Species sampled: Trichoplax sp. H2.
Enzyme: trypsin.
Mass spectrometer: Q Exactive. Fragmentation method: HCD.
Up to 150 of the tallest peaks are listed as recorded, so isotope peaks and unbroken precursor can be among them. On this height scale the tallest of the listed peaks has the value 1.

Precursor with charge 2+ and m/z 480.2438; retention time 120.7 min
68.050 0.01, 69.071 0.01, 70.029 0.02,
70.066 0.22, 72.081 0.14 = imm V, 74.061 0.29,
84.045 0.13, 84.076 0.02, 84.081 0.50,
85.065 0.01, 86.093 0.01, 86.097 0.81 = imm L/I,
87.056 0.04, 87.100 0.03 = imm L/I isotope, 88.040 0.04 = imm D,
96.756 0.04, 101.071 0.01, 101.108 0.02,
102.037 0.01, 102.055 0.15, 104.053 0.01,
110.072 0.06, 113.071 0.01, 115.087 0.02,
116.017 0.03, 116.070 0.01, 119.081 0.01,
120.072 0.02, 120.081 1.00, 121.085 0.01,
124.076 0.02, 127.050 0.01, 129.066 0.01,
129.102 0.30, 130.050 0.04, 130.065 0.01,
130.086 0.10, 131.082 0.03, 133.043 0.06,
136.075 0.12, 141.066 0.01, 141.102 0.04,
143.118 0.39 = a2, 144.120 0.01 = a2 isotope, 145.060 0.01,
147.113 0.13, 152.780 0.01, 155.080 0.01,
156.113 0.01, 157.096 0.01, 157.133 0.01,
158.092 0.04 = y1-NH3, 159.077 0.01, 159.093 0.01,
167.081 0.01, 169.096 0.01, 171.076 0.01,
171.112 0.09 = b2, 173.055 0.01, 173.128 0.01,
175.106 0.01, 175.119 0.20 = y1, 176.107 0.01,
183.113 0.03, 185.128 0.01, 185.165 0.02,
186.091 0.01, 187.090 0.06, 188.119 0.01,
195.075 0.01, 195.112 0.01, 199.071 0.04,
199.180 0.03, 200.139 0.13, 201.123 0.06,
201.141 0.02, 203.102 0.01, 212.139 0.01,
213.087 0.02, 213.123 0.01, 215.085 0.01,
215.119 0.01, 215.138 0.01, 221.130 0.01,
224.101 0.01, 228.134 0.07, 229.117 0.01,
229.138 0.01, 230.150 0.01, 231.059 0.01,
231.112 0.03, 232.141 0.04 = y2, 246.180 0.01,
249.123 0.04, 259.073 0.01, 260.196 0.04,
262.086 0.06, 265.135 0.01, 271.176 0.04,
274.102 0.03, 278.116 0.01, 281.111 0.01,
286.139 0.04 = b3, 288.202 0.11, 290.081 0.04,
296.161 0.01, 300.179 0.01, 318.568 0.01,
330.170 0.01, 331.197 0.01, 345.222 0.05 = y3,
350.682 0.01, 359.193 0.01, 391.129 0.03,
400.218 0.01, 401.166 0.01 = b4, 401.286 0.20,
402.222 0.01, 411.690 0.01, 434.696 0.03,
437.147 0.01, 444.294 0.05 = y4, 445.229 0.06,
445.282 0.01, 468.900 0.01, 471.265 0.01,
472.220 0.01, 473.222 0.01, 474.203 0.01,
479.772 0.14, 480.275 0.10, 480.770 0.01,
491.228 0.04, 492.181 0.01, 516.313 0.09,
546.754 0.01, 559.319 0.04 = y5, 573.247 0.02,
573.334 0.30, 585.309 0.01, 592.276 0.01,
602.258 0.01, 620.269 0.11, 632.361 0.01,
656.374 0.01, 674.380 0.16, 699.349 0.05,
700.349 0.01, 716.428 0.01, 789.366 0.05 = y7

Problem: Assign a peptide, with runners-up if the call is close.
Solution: GLDDDVIGR
Conf.: confident
Likely co-fragmented peptide: KTTC[Carbamidomethyl]EFTGDILR (3+, m/z 480.91): b2 230.150, y2 288.202, b3 331.197, y3 401.286, b4 491.228, y4 516.313, y5 573.334, b5 620.269, y6 674.380